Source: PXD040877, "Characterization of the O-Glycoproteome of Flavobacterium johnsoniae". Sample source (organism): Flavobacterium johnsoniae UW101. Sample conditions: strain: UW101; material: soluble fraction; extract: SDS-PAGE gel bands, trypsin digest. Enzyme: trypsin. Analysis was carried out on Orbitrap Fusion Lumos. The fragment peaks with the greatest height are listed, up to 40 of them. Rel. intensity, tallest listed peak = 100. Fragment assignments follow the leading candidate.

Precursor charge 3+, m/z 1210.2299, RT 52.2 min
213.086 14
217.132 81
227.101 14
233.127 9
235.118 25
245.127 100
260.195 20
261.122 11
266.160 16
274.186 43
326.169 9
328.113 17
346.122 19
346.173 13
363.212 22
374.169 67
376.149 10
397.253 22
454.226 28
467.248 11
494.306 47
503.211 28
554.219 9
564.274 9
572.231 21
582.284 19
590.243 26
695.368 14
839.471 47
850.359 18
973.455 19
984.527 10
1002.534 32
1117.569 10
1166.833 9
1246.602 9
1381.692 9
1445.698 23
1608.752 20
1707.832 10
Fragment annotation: 260.20 -> y2, 397.25 -> y3, 494.31 -> y4, 839.47 -> y7, 1002.53 -> y8, 1117.57 -> y9, 1246.60 -> y10, 1445.70 -> y12, 1608.75 -> y13, 1707.83 -> y14, 245.13 -> b2, 374.17 -> b3, 503.21 -> b4, 590.24 -> b5, 850.36 -> b7, 984.53 -> y8-H2O, 572.23 -> b5-H2O, 217.13 -> a2, 346.17 -> a3, 213.09 -> int. PD, 233.13 -> int. PY-CO, 235.12 -> int. PH, 261.12 -> int. PY, 266.16 -> int. HK, 326.17 -> int. PDL, 328.11 -> int. EES-H2O, 346.12 -> int. EES, 363.21 -> int. PHK, 376.15 -> int. YPD, 454.23 -> int. PDLQ, 582.28 -> int. PDLQQ, 695.37 -> int. PDLQQL
Best candidate: [+26.0157]-FAEESPYPDLQQLYDVVYAQEDYPFTPHKL (high)
Theoretical neutral mass: 3627.7086 Da
Error: -11.2 ppm
Bonds covered: 15 of 29
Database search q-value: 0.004
From protein: Pyruvate dehydrogenase E1 component subunit alpha (pdhA, A5FJN8)
Protein positions: 303-332
Protein's organism: Flavobacterium johnsoniae
Neutral mass: 3627.668 Da
Stretches of unproven order: F1-A2, P6-Y7, P8-V16, A19-Q20, P24-T26, K29-L30